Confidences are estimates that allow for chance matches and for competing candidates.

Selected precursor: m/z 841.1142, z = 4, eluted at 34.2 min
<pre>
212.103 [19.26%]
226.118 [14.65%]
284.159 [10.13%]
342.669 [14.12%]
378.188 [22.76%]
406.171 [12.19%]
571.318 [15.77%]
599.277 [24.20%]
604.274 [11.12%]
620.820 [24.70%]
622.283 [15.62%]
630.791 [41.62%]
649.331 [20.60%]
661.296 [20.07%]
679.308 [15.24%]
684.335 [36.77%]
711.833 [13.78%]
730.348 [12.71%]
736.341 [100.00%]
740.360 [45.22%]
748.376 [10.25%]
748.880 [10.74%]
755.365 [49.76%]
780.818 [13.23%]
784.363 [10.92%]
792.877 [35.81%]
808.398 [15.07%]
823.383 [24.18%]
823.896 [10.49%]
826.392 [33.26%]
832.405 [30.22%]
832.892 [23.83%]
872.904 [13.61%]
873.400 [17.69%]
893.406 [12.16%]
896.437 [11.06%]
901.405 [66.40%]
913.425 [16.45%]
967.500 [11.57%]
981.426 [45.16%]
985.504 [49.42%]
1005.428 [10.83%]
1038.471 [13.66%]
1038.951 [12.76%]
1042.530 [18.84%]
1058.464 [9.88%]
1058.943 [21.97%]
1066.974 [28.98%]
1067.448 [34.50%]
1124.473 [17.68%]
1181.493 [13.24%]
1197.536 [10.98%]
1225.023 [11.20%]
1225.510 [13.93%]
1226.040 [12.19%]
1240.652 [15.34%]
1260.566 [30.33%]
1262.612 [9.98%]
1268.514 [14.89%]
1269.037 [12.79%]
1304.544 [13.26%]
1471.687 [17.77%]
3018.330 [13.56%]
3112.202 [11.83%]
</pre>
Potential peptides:
1) TPGAAASGAAASSNDGNC(cam)GC(cam)LPNPGTFEEC(cam)HRK [probable, 90%]
PTMs: carbamidomethylation on C18, carbamidomethylation on C20 and carbamidomethylation on C30; Elemental formula: C134H209N45O51S3; Explained intensity: 50%; From protein: Mitochondrial import receptor subunit TOM40 homolog (Tomm40, Q75Q40); Taxon: Rattus norvegicus
Marked peaks:
- int. PN, 212.103
- int. PGA, 226.118
- y10-NH3++, 622.283
- y10++, 630.791
- y11-NH3++, 679.308
- b9, 684.335
- y12++, 736.341
- b10, 755.365
- y13-NH3++, 784.363
- y13++, 792.877
- b11-H2O, 808.398
- b11, 826.392
- y14++, 872.904
- y14++ iso1, 873.400
- y15++, 901.405
- b12, 913.425
- y16++, 981.426
- y18-NH3++, 1058.464
- y18++, 1066.974
- y19++, 1124.473
- y20++, 1181.493
- y21++, 1225.023
- y10, 1260.566
- y22++, 1268.514
- y12, 1471.687

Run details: The origin of the sample is Rattus norvegicus. Recorded for this sample: material: decellularized polycaprolactone fiber reinforced biotube. Proteins were cut into peptides with trypsin. Mass spectrometer: Orbitrap Fusion. Fragmentation method: HCD.